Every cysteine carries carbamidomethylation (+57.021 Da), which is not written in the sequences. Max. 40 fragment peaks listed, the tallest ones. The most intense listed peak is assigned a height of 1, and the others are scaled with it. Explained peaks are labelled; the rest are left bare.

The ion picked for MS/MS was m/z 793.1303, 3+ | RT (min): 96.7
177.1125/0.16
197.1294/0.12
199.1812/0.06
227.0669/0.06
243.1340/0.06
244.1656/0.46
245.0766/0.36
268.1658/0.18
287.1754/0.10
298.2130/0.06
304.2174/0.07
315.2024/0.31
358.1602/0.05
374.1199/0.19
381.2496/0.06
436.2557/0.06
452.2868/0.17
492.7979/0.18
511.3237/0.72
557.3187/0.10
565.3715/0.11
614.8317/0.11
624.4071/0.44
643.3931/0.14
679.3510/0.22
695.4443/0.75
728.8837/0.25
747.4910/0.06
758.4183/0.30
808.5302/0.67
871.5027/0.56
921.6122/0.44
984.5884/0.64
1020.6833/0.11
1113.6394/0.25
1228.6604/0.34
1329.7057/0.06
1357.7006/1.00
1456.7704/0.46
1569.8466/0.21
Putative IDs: unassigned
Measured neutral mass: 2376.369 Da

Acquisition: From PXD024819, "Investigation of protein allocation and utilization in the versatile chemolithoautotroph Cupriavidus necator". The biological source of the sample is Cupriavidus necator H16. Sample conditions: strain: H16 (DSM 428); genome: GCA_000009285.2; material: whole cells; setting: chemostat steady state; medium: minimal medium, ammonium limitation (fructose carbon source); dilution rate: 0.20 per hour. The proteins were cleaved with trypsin. Precursors were fragmented using HCD; instrument: Q Exactive HF.